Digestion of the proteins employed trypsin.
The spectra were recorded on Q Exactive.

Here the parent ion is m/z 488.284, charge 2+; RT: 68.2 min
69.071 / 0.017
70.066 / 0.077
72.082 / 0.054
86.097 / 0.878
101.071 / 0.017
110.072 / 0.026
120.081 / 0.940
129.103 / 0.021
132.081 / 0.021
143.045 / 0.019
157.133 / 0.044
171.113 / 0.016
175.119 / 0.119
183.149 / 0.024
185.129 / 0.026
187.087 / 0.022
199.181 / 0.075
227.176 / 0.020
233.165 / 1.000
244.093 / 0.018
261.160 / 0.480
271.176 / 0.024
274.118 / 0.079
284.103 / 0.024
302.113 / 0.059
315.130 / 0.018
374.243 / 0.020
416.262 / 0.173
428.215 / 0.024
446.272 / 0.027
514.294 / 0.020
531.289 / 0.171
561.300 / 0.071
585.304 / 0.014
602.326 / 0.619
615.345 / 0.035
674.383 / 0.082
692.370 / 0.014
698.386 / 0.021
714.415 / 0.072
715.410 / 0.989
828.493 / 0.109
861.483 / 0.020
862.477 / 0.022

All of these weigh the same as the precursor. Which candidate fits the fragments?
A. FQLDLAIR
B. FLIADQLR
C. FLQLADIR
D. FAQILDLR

B = FLIADQLR. Series b and y, matched ions: 2 for A, 8 for B, 4 for C and 2 for D.

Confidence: 99%
Identified fragments: Imm-L/I (86.097), Imm-Q (101.071), Imm-F (120.081), internal IA-CO (157.133), y1 (175.119), internal IA (185.129), internal LI-CO (199.181), internal LI (227.176), a2 (233.165), internal DQ (244.093), b2 (261.160), y2-NH3 (271.176), internal ADQ (315.130), b3 (374.243), y3 (416.262), internal IADQ (428.215), y4 (531.289), y5-NH3 (585.304), y5 (602.326), y6-NH3 (698.386), y6 (715.410), y7 (828.493)